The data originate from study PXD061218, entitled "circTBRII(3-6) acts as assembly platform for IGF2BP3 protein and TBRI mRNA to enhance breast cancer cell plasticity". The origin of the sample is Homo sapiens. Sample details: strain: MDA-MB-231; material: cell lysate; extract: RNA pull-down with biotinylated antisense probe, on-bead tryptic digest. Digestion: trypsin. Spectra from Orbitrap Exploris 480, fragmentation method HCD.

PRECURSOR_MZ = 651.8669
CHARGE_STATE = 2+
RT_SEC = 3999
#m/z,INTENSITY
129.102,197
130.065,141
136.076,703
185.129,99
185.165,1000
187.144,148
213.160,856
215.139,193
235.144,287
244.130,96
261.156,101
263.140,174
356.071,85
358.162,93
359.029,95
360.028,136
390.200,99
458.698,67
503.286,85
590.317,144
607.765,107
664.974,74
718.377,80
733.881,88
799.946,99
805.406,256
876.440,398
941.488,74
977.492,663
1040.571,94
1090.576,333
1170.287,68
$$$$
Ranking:
1. LVITASQSLENK | very strong
Mods: none
Molecular formula: C56H99N15O20
Theoretical neutral mass: 1301.7191 Da
Intensity explained: 65%
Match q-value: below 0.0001
Protein match: DNA replication ATP-dependent helicase/nuclease DNA2 (DNA2, P51530)
Location: 66-77
Measured neutral mass: 1301.719 Da
Assigned peaks: {"261.16": "y2", "390.20": "y3", "503.29": "y4", "590.32": "y5", "718.38": "y6", "805.41": "y7", "876.44": "y8", "977.49": "y9", "1090.58": "y10", "213.16": "b2", "129.10": "y1-H2O", "244.13": "y2-NH3", "185.17": "a2", "187.14": "int(IT-CO)", "215.14": "int(IT)"}